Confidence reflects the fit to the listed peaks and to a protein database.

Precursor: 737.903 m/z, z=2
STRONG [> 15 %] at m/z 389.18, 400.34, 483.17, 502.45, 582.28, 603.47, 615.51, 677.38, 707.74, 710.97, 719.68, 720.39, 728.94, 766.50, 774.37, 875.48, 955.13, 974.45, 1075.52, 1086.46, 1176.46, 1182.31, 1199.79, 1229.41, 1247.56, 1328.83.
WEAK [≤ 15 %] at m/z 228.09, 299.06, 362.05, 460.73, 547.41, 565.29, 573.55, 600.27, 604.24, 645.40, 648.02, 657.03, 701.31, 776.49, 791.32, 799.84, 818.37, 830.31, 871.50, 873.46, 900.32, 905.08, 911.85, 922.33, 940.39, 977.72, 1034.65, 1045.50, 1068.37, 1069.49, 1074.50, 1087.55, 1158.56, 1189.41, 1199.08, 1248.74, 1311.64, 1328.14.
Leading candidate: NLATTVTEE(me)ILEK [fairly confident, 90%]
Mods: methylation on E9; Chemical formula: C64H111N15O24; Monoisotopic mass: 1473.7926 Da; Cleavages seen: 11 of 12; Protein's organism: Homo sapiens; Precursor neutral mass: 1473.791 Da; Residues the ladder does not order: N1-L2
Peak annotations: 228.09: b2; 299.06: b3; 389.18: y3; 400.34: b4; 483.17: b5-H2O; 502.45: y4; 582.28: b6-H2O; 600.27: b6; 645.40: y5; 701.31: b7; 728.94: precursor-H2O^2; 774.37: y6; 830.31: b8; 875.48: y7; 974.45: y8; 1068.37: b10-H2O; 1075.52: y9; 1086.46: b10; 1087.55: b10 isotope; 1158.56: y10-H2O; 1176.46: y10; 1199.79: b11; 1247.56: y11; 1248.74: y11 isotope; 1311.64: b12-NH3; 1328.83: b12

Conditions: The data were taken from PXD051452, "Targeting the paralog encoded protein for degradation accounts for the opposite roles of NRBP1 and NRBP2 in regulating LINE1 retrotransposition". The sample under study is from Homo sapiens. For digestion, trypsin was used. Fragment m/z values are accurate only to about 0.5.